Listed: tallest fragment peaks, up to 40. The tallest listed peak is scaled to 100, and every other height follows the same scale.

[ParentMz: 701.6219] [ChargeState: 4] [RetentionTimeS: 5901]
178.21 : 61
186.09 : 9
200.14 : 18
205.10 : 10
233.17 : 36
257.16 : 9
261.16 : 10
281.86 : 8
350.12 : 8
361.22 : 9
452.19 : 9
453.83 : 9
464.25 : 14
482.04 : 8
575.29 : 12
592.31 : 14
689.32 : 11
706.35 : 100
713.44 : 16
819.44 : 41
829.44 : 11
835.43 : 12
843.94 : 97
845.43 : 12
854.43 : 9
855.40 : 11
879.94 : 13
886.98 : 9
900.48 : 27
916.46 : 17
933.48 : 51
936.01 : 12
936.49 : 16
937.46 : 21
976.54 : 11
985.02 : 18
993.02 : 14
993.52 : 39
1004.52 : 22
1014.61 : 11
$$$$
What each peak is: 464.25 y3; 592.31 y4; 706.35 y5; 819.44 y6; 933.48 y7; 1004.52 y8; 829.44 y22+++; 261.16 b2; 713.44 b7; 1014.61 b10; 843.94 b16++; 900.48 b17++; 936.01 b18++; 993.02 b19++; 575.29 y4-NH3; 689.32 y5-NH3; 916.46 y7-NH3; 937.46 y16-NH3++; 835.43 b16-NH3++; 233.17 a2; 186.09 int(AN); 200.14 int(AK); 257.16 int(KQ)
First choice: LFGAKPVSLTGKQEDDLANINQW(diox)VK (confidence 40%)

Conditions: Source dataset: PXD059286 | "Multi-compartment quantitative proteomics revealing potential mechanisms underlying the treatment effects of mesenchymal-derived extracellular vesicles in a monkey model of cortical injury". Source organism: Macaca mulatta. The digesting enzyme was trypsin. Mass spectrometer: Orbitrap Fusion Lumos. Fragmentation method: HCD.